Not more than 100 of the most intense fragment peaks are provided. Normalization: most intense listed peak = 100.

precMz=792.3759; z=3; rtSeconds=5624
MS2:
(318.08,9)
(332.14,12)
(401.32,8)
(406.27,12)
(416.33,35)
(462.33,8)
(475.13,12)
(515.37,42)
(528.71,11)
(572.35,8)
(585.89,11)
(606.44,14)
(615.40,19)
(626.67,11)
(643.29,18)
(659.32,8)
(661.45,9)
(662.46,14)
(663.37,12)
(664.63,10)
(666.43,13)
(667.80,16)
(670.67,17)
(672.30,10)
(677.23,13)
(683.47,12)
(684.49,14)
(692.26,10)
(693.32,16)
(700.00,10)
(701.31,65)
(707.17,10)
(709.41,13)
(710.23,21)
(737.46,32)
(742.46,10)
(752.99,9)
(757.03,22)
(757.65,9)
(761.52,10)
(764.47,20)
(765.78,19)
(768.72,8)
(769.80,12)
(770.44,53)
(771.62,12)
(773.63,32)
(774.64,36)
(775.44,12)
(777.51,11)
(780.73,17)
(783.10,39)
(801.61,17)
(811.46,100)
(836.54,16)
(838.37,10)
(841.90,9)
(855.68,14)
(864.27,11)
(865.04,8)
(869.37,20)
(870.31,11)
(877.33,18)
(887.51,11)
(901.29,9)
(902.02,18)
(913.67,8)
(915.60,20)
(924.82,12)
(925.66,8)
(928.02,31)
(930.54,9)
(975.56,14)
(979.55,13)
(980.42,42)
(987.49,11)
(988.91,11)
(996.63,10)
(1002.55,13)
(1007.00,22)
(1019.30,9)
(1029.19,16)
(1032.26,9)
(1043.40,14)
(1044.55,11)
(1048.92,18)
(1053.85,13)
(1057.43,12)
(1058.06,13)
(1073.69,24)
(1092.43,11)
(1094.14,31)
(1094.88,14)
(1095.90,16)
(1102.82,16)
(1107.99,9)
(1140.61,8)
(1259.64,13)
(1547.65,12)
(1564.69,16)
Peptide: (+57.02)-C(+57.02)QEILSVDC(+57.02)SSNNPAQVQLR, 45% or C(+57.02)QE(+57.02)ILSVDC(+57.02)SSNNPAQVQLR, 25% or something else, 30%
Localization is not certain.
Precursor neutral mass: 2374.106 Da
Identified fragments under the best match:
318.08: a2
416.33: y3
475.13: b3
515.37: y4
643.29: y5
701.31: b5
770.44: b6-H2O
771.62: b6-H2O isotope
783.10: b13 2+
811.46: y7
869.37: b7-H2O
870.31: b7-H2O isotope
887.51: b7
980.42: b17 2+
1002.55: b8
1564.69: b13

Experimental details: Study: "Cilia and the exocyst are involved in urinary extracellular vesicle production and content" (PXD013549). The biological material was derived from Canis lupus familiaris. Conditions of this sample: strain: MDCK; material: extracellular vesicles from conditioned medium; medium: MEM with 5% exosome-depleted FBS; extract: ultracentrifugation pellet, tryptic digest. Protein cleavage by trypsin. Instrument of acquisition: LTQ Orbitrap Elite. The fragment scans are low resolution (about ±0.5 m/z).